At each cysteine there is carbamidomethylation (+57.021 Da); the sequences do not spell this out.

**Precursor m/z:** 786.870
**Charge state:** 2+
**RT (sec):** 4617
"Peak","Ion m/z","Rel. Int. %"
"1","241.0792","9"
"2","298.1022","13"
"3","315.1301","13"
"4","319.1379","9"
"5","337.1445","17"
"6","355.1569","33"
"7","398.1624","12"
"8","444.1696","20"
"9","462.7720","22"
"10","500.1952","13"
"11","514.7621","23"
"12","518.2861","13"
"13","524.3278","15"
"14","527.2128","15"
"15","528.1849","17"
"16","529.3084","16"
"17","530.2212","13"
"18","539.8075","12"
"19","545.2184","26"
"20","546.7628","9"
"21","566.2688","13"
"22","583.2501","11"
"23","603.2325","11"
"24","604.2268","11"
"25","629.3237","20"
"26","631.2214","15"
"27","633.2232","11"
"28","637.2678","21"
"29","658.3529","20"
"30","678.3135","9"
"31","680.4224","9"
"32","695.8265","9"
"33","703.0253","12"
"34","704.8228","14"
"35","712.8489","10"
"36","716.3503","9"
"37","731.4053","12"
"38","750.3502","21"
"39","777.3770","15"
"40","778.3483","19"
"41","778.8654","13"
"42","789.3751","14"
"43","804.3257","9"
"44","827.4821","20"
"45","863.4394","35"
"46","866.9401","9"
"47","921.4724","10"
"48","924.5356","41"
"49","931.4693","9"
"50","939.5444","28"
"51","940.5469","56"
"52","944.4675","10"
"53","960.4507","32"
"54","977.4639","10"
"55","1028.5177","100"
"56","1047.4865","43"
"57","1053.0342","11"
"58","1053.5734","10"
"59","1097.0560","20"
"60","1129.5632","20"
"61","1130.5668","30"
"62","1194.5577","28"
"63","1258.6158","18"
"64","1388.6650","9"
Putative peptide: GQEETPSWEHILF (99%)
Modifications: none
Explained intensity: 33%
Backbone bonds with an ion: 6 of 12
Organism: Homo sapiens
Measured neutral mass: 1571.725 Da
Cleavage: one end was not made by the enzyme
Assigned peaks:
mz,ion
529.3084,y4
658.3529,y5
931.4693,y7
1028.5177,y8
514.7621,y8(2+)
1129.5632,y9
1258.6158,y10
315.1301,b3
444.1696,b4
545.2184,b5
298.1022,b3-NH3
527.2128,b5-H2O
528.1849,b5-NH3
778.3483,precursor-NH3(2+)
566.2688,internal-WEHI
637.2678,internal-PSWEH
750.3502,internal-PSWEHI

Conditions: Organism of origin: Homo sapiens. Experimental condition: material: esophagogastric junction tissue. The protein sample was treated with trypsin for digestion. Acquisition was done on autoflex.